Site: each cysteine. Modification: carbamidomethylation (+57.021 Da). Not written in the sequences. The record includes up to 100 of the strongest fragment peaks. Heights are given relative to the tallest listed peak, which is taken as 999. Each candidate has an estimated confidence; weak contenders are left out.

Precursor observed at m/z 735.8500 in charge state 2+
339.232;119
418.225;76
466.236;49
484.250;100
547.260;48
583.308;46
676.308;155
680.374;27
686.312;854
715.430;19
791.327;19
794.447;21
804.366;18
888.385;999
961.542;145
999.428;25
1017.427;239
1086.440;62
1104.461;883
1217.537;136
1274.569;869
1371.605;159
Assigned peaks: 418.225 = y3 +GWR, 547.260 = y4 +E, 676.308 = y5 +E, 791.327 = y6 +D, 888.385 = y7 +P, 1017.427 = y8 +E, 1104.461 = y9 +S, 1217.537 = y10 +L, 1274.569 = y11 +G, 1371.605 = y12 +P, 686.312 = y12^2+, 583.308 = b6, 680.374 = b7 +P, 999.428 = y8-H2O, 1086.440 = y9-H2O
Top candidate: VPGLSEPDEEGWR (99%)
Mods: none | Formula: C64H95N17O23 | Calculated mass: 1469.6787 Da | Matched intensity: 91% | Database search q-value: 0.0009 | Neutral mass: 1469.685 Da

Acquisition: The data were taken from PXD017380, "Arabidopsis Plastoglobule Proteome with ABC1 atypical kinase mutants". Sample species: Arabidopsis thaliana. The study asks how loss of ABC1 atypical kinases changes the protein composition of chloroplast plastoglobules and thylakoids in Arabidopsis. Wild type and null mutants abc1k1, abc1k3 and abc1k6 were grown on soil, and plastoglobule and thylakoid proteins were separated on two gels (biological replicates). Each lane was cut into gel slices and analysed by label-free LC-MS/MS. Sample details: strain: Col-0; time: 2.5 weeks growth; medium: soil, 16 hour photoperiod. The proteins underwent trypsin digestion. The data come from Q Exactive.